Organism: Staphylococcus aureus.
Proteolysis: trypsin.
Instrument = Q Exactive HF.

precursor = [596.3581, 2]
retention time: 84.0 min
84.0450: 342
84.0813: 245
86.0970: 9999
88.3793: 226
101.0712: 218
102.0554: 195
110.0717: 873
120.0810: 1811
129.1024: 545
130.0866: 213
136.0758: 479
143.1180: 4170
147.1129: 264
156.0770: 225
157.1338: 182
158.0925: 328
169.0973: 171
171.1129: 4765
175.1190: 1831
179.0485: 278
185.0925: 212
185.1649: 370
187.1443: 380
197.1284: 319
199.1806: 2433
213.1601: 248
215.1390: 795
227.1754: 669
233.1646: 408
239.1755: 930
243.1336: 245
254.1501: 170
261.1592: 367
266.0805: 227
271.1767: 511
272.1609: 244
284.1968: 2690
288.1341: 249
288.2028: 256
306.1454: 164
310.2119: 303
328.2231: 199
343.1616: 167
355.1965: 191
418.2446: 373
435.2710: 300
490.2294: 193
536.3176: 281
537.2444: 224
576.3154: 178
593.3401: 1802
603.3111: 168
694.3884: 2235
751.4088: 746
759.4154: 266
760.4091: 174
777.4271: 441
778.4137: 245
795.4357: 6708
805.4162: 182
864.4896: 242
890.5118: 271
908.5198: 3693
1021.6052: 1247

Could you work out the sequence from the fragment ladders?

The precursor at m/z 596.3581, charge 2+, has a neutral mass of 1190.702 Da.

y-ion ladder, read starting at the C-terminus, from H2O plus a proton (19.018):
y1 175.1190: +156.1012 = R
y2 288.2028: +113.0838 = L/I
y3 435.2710: +147.0682 = F
y4 536.3176: +101.0466 = T
y5 593.3401: +57.0225 = G
y6 694.3884: +101.0483 = T
y7 795.4357: +101.0473 = T
y8 908.5198: +113.0841 = L/I
y9 1021.6052: +113.0854 = L/I
MH+ minus the last y ion: 170.10 = a gap (could be A + V, or G + L/I, in either order)

b ladder, read from the N-terminal end, beginning with a proton (1.007):
b2 171.1129: +170.1056 = a gap (could be A + V, or G + L/I, in either order)
b3 284.1968: +113.0839 = L/I

From these steps alone: [170.1056 Da]LLTTGTFLR. Leu and Ile weigh the same, so both are written L.

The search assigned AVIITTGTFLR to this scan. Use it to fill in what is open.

170.1056 = AV (calculated 170.106)
The peptide's calculated mass is 1190.702 Da.

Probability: 0.99
Fragment assignments:
  86.0970 imm(L/I)
  120.0810 imm(F)
  143.1180 a2
  158.0925 y1-NH3
  171.1129 b2
  175.1190 y1
  185.1649 internal VI-CO
  187.1443 internal IT-CO
  197.1284 internal IT-H2O
  199.1806 internal II-CO
  213.1601 internal VI
  215.1390 internal IT
  227.1754 internal II
  233.1646 internal FL-CO
  261.1592 internal FL
  271.1767 y2-NH3
  284.1968 b3
  288.1341 internal GTF-H2O
  288.2028 y2
  306.1454 internal GTF
  310.2119 internal IIT-H2O
  328.2231 internal IIT
  418.2446 y3-NH3
  435.2710 y3
  536.3176 y4
  576.3154 y5-NH3
  593.3401 y5
  694.3884 y6
  777.4271 y7-H2O
  778.4137 y7-NH3
  795.4357 y7
  890.5118 y8-H2O
  908.5198 y8
  1021.6052 y9